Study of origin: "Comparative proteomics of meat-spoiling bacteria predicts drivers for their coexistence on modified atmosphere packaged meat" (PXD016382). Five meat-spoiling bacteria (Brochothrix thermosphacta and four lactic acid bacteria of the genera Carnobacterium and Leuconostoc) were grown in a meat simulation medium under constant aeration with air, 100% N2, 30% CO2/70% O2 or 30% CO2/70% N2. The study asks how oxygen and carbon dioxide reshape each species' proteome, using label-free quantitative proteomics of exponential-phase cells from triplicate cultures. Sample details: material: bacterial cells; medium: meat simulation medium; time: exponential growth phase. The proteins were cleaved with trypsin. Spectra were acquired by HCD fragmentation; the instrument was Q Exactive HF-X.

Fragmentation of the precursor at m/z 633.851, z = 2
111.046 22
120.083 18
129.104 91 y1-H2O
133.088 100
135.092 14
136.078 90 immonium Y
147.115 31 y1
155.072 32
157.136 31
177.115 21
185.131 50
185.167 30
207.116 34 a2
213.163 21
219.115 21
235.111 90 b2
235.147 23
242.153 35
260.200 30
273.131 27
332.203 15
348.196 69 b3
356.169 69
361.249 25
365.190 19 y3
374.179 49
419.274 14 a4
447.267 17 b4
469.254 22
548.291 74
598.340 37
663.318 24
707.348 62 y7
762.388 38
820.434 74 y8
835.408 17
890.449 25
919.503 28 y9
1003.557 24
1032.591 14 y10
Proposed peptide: YALVLGGEVMSK - 0.98
Mods: none; Theoretical neutral mass: 1265.6690 Da; Intensity explained: 42%; Cleavages seen: 6 of 11; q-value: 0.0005; Measured neutral mass: 1265.687 Da; Residues whose order the peaks leave open: Y1-A2, G6-V9, M10-S11